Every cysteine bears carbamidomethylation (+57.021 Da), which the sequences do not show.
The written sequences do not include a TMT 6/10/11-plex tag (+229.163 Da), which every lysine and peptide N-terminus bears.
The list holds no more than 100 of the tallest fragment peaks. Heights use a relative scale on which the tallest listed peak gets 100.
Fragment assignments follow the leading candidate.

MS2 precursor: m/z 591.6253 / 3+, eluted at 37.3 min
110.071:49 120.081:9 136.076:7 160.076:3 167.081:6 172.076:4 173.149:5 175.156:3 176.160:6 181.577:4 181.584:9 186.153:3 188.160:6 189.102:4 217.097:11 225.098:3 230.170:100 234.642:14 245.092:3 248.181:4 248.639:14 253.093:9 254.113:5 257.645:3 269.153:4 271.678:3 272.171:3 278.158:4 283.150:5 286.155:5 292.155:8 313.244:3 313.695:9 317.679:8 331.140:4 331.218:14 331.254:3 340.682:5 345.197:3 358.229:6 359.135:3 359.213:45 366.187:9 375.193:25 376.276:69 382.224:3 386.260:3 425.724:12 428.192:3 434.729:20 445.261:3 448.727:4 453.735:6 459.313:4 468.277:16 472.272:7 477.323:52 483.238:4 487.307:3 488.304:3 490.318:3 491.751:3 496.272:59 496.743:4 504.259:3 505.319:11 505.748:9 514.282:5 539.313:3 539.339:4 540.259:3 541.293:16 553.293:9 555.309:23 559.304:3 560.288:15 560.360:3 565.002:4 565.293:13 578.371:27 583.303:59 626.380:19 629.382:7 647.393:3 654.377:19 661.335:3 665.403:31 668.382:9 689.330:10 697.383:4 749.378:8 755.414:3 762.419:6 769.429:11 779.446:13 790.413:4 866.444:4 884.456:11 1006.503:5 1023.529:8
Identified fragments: 376.276 is y1+ +K, 477.323 is y2+ +T, 578.371 is y3+ +T, 665.403 is y4+ +S, 779.446 is y5+ +N, 359.213 is b1+ +E, 496.272 is b2+ +H, 248.639 is b2++, 583.303 is b3+ +S, 292.155 is b3++, 340.682 is b4++ +P, 459.313 is y2-H2O+, 560.360 is y3-H2O+, 647.393 is y4-H2O+, 762.419 is y5-NH3+, 565.293 is b3-H2O+, 283.150 is b3-H2O++, 749.378 is b5-H3PO4+, 375.193 is b5-H3PO4++, 448.727 is b6-H3PO4++, 505.748 is b7-H3PO4++, 331.218 is a1+, 468.277 is a2+, 555.309 is a3+, 225.098 is internal HS, 110.071 is H immonium, 120.081 is F immonium, 230.170 is whole tag
Proposed peptide: EHSPS(ph)FNSTTK
Conf.: 98%
Could also be: nothing close
Modifications: phosphorylation on S5; Molecular formula: C68[13C]8H120N17[15N]2O27P; Monoisotopic mass: 1771.8548 Da; Matched intensity: 60%; Backbone bonds with an ion: 9 of 10; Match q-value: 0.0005; Protein match: Serine/threonine protein kinase, putative (PF3D7_1356800, Q8IDD4); Protein's organism: Plasmodium falciparum; Precursor neutral mass: 1771.854 Da; Order not shown by the fragments: S5-F6

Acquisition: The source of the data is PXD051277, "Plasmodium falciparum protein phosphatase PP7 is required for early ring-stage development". Sample organism: Plasmodium falciparum 3D7. Recorded for this sample: strain: 3D7 DiCre PP7-HA:loxP; material: schizonts (saponin-lysed parasite pellet); medium: RPMI 1640 with Albumax II in human erythrocytes; extract: SMOAC phosphopeptide enrichment, basic reversed-phase fractionation; tmt channels: vehicle (DMSO) vs rapamycin-induced PP7 disruption, 5 each; fraction: fraction 4. Proteolysis was carried out with trypsin. The fragmentation method was HCD, and the measurements were made on Orbitrap Eclipse.